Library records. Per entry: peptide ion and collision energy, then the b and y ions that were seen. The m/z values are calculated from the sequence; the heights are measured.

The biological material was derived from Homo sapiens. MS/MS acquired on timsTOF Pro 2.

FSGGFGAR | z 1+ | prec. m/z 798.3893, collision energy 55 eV
349.151 <58> b4
450.246 <49> y4
496.219 <100> b5
553.241 <38> b6
624.278 <28> b7
651.321 <50> y7

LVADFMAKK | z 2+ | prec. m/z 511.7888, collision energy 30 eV
275.208 <21> y2
284.197 <8> b3
346.245 <7> y3
399.224 <10> b4
477.285 <22> y4
624.354 <17> y5
739.381 <13> y6
810.418 <100> y7
909.486 <9> y8

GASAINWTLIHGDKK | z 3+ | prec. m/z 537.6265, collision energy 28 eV
275.208 <26> y2
390.235 <25> y3
400.219 <17> b5
447.256 <32> y4
456.269 <38> y8++
549.309 <31> y9++
584.315 <13> y5
606.330 <45> y10++
662.872 <39> y11++
697.399 <23> y6
698.391 <48> y12++
741.907 <100> y13++
810.483 <26> y7
911.531 <14> y8
1097.610 <21> y9
1211.653 <17> y10

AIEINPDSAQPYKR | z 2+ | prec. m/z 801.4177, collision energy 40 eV
314.171 <47> b3
427.255 <85> b4
541.298 <67> b5
563.330 <100> y4
691.389 <61> y5
762.426 <20> y6
849.458 <15> y7
964.485 <44> y8
1039.505 <41> b10
1061.537 <45> y9
1175.580 <37> y10
1288.664 <13> y11
1299.622 <73> b12

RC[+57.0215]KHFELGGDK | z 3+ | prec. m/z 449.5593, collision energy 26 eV
262.140 <44> y2
291.650 <48> b4++
319.161 <34> y3
365.184 <63> b5++
376.183 <23> y4
383.193 <15> y7++
429.706 <87> b6++
445.234 <93> b3
451.722 <43> y8++
486.248 <69> b7++
489.267 <48> y5
514.758 <41> b8++
515.769 <28> y9++
543.269 <41> b9++
582.293 <77> b4
595.785 <43> y10++
600.783 <62> b10++
618.309 <92> y6
729.361 <50> b5
765.378 <100> y7
858.404 <39> b6
902.437 <38> y8
971.488 <34> b7

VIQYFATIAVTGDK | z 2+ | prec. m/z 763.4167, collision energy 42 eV
213.160 <30> b2
341.218 <29> b3
420.209 <38> y4
504.282 <37> b4
519.277 <21> y5
590.314 <35> y6
651.350 <20> b5
703.398 <37> y7
804.446 <30> y8
823.435 <8> b7
875.483 <100> y9
936.519 <21> b8
1022.552 <53> y10
1185.615 <12> y11
1313.674 <19> y12

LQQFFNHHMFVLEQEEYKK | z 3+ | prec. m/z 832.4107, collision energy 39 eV
242.150 <91> b2
458.227 <94> b7++
517.277 <41> b4
665.811 <27> b10++
696.356 <54> y5
715.345 <57> b11++
778.388 <62> b6
790.893 <13> y12++
824.415 <69> y6
836.409 <71> b13++
916.443 <100> y14++
953.457 <32> y7
964.959 <56> b15++
1029.481 <10> b16++
1063.512 <69> y16++
1066.542 <8> y8
1111.012 <72> b17++
1127.541 <87> y17++
1165.610 <36> y9
1175.060 <58> b18++
1183.547 <94> b9

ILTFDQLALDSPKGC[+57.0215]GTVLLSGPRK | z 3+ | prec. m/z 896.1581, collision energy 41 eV
227.175 <62> b2
328.223 <70> b3
457.288 <49> y4
475.292 <23> b4
590.318 <100> b5
622.843 <12> y12++
657.404 <63> y6
718.377 <85> b6
735.417 <51> y14++
778.932 <85> y15++
831.461 <77> b7
836.446 <59> y16++
892.988 <53> y17++
902.498 <38> b8
928.507 <94> y18++
985.049 <99> y19++
1015.582 <45> b9
1049.078 <34> y20++
1106.591 <76> y21++
1130.609 <16> b10
1180.126 <36> y22++
1187.656 <12> y11
1217.641 <26> b11
1230.649 <84> y23++
1287.191 <35> y24++
1314.694 <47> b12
1469.826 <35> y14

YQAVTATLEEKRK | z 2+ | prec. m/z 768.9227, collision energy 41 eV
292.129 <50> b2
363.166 <64> b3
431.309 <43> y3
462.235 <65> b4
560.352 <75> y4
563.282 <50> b5
634.320 <54> b6
689.394 <59> y5
802.478 <88> y6
903.526 <38> y7
974.563 <68> y8
977.494 <34> b9
1075.611 <100> y9
1174.679 <37> y10
1245.716 <24> y11
1390.733 <23> b12

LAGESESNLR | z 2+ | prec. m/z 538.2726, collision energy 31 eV
489.278 <60> y4
618.321 <47> y5
674.299 <28> b7
705.353 <100> y6
834.395 <24> y7
891.417 <87> y8
962.454 <85> y9